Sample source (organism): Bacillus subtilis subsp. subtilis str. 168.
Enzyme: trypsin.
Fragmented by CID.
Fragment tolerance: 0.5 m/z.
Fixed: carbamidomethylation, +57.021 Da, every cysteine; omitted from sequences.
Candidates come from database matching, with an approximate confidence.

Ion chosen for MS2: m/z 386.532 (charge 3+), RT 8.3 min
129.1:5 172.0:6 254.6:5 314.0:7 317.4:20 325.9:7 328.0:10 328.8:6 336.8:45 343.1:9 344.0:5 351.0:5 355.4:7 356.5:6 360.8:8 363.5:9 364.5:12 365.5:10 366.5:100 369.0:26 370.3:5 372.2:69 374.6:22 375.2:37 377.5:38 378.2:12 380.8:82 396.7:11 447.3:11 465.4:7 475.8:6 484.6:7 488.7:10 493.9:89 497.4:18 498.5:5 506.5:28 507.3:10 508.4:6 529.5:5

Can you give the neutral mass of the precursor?
The m/z less the proton mass (1.00728), all multiplied by 3, is 1156.574 Da.

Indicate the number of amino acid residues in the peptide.
9 amino acid residues.

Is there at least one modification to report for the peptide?
Reportable modification: yes; carbamylation on the N-terminus.

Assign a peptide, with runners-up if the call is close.
[Carbamyl]-QGHRQPYTK
Confidence: fairly confident

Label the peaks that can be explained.
493.9	y8++
380.8	prec-H2O+++
506.5	b8++
374.6	b6++
497.4	b8-H2O++
396.7	y6++
325.9	b5++
465.4	y7++
172.0	b1
129.1	y1-H2O
254.6	y4++

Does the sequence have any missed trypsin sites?
The sequence shows 1: after R4.

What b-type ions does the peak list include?
b1, b5, b6 and b8.

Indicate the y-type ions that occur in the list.
y4, y6, y7 and y8.

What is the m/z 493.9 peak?
Identity of m/z 493.9: y8++ - the last 8 residues (GHRQPYTK), charge 2+.